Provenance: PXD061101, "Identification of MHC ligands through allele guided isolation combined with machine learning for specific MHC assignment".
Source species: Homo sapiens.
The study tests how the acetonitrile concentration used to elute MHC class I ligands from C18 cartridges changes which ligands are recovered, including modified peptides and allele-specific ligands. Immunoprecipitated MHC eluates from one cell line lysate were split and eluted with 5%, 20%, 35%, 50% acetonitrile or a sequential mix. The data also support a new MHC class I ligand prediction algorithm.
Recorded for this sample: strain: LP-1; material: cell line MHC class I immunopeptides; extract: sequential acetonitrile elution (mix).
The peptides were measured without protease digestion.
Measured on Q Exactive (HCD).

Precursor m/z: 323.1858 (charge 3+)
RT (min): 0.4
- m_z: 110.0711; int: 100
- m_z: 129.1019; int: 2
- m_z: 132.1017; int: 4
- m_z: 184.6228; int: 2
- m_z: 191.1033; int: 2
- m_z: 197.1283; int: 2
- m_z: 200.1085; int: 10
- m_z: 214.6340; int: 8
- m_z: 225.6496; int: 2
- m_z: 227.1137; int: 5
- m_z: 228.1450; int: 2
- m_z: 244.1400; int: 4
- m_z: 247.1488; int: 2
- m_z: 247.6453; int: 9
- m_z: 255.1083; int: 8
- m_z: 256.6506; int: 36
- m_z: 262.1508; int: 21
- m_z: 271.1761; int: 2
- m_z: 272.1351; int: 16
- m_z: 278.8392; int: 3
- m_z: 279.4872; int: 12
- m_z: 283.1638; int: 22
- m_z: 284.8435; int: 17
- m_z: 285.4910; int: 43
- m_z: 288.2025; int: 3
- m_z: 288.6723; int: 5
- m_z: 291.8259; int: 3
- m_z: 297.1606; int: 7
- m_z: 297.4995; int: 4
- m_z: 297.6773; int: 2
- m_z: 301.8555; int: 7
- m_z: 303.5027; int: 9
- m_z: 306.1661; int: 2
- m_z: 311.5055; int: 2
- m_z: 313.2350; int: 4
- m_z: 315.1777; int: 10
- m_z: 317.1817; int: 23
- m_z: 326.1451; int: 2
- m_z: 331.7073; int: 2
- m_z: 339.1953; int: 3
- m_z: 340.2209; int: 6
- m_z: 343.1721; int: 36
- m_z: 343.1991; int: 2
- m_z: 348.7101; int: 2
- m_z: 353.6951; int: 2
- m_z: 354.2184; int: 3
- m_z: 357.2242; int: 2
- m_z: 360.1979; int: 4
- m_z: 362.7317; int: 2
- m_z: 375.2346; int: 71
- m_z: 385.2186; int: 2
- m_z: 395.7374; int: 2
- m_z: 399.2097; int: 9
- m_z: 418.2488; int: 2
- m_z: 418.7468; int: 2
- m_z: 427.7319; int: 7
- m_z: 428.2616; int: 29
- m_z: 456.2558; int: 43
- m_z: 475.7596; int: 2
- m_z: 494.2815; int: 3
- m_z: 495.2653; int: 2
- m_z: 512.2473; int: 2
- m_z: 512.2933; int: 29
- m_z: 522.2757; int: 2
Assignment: DRAIHSRL
Probability correct: 99%
Modified residues: none | Molecular formula: C40H70N16O12 | Mass error: -0.4 ppm | Matched intensity: 68% | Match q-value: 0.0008 | From protein: Peroxisomal ATPase PEX1 (PEX1, O43933) | Position in protein: 789-796 | Precursor neutral mass: 966.536 Da
Peaks accounted for:
- m_z: 110.0711; int: 100; ann: H immonium
- m_z: 129.1019; int: 2; ann: ?
- m_z: 132.1017; int: 4; ann: y1
- m_z: 184.6228; int: 2; ann: ?
- m_z: 191.1033; int: 2; ann: ?
- m_z: 197.1283; int: 2; ann: ?
- m_z: 200.1085; int: 10; ann: ?
- m_z: 214.6340; int: 8; ann: ?
- m_z: 225.6496; int: 2; ann: ?
- m_z: 227.1137; int: 5; ann: ?
- m_z: 228.1450; int: 2; ann: internal RA
- m_z: 244.1400; int: 4; ann: a2
- m_z: 247.1488; int: 2; ann: ?
- m_z: 247.6453; int: 9; ann: y4-H2O 2+
- m_z: 255.1083; int: 8; ann: b2-NH3
- m_z: 256.6506; int: 36; ann: y4 2+
- m_z: 262.1508; int: 21; ann: ?
- m_z: 271.1761; int: 2; ann: y2-NH3
- m_z: 272.1351; int: 16; ann: b2
- m_z: 278.8392; int: 3; ann: ?
- m_z: 279.4872; int: 12; ann: ?
- m_z: 283.1638; int: 22; ann: ?
- m_z: 284.8435; int: 17; ann: y7 3+
- m_z: 285.4910; int: 43; ann: ?
- m_z: 288.2025; int: 3; ann: y2
- m_z: 288.6723; int: 5; ann: ?
- m_z: 291.8259; int: 3; ann: ?
- m_z: 297.1606; int: 7; ann: b5 2+
- m_z: 297.4995; int: 4; ann: ?
- m_z: 297.6773; int: 2; ann: ?
- m_z: 301.8555; int: 7; ann: ?
- m_z: 303.5027; int: 9; ann: ?
- m_z: 306.1661; int: 2; ann: ?
- m_z: 311.5055; int: 2; ann: ?
- m_z: 313.2350; int: 4; ann: ?
- m_z: 315.1777; int: 10; ann: a3
- m_z: 317.1817; int: 23; ann: prec-H2O 3+
- m_z: 326.1451; int: 2; ann: b3-NH3
- m_z: 331.7073; int: 2; ann: ?
- m_z: 339.1953; int: 3; ann: ?
- m_z: 340.2209; int: 6; ann: ?
- m_z: 343.1721; int: 36; ann: b3
- m_z: 343.1991; int: 2; ann: ?
- m_z: 348.7101; int: 2; ann: y6 2+
- m_z: 353.6951; int: 2; ann: ?
- m_z: 354.2184; int: 3; ann: ?
- m_z: 357.2242; int: 2; ann: y3-H2O
- m_z: 360.1979; int: 4; ann: ?
- m_z: 362.7317; int: 2; ann: ?
- m_z: 375.2346; int: 71; ann: y3
- m_z: 385.2186; int: 2; ann: ?
- m_z: 395.7374; int: 2; ann: ?
- m_z: 399.2097; int: 9; ann: ?
- m_z: 418.2488; int: 2; ann: y7-NH3 2+
- m_z: 418.7468; int: 2; ann: y7-NH3 2+ iso1
- m_z: 427.7319; int: 7; ann: ?
- m_z: 428.2616; int: 29; ann: a4
- m_z: 456.2558; int: 43; ann: b4
- m_z: 475.7596; int: 2; ann: ?
- m_z: 494.2815; int: 3; ann: y4-H2O
- m_z: 495.2653; int: 2; ann: y4-NH3
- m_z: 512.2473; int: 2; ann: ?
- m_z: 512.2933; int: 29; ann: y4
- m_z: 522.2757; int: 2; ann: ?